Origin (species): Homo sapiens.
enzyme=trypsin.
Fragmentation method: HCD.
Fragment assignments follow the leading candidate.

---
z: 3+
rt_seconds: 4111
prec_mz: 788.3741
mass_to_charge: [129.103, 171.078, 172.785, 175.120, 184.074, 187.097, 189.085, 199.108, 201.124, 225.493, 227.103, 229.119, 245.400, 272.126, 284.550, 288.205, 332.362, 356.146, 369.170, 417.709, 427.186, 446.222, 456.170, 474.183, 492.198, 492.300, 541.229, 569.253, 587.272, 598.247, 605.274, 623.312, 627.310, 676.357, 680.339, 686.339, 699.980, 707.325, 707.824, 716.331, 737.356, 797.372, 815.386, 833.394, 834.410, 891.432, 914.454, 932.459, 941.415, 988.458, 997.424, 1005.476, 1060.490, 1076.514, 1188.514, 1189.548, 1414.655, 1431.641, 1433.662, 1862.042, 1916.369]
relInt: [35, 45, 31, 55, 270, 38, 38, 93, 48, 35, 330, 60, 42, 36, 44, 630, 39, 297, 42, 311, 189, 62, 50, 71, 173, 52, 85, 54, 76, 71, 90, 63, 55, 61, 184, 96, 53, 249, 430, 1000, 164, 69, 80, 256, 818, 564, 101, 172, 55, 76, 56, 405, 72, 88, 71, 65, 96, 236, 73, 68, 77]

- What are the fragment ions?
  * 716.331 = y(14) 2+
* 834.410 = y(8)
* 288.205 = y(2)
* 891.432 = y(9)
* 707.824 = y(14)-NH3 2+
* 1005.476 = y(10)
* 227.103 = int PE
* 417.709 = y(8) 2+
* 356.146 = int PEE
* 833.394 = b(8)
* 707.325 = y(14)-H2O 2+
* 1431.641 = y(14)
* 427.186 = int PEEA
* 680.339 = y(6)
* 492.198 = b(5)
* 932.459 = b(9)
* 737.356 = y(7)
* 914.454 = b(9)-H2O
* 686.339 = b(7)-H2O
* 199.108 = int PE-CO
* 605.274 = b(6)
* 1076.514 = y(11)
* 541.229 = int PEEAN
* 815.386 = b(8)-H2O
* 988.458 = y(10)-NH3
* 587.272 = b(6)-H2O
* 1188.514 = y(12)-NH3
* 474.183 = b(5)-H2O
* 598.247 = int PEEANG
* 623.312 = y(5)
* 446.222 = y(9) 2+
* 229.119 = int DL
* 175.120 = y(1)
* 201.124 = int DL-CO
* 171.078 = b(2)-H2O
* 189.085 = b(2)
* 272.126 = b(3)-H2O

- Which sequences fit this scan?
  TSTSDLVEVPEEANGPGGGYDLR
Confidence: 0.99

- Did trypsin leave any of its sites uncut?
  No, none.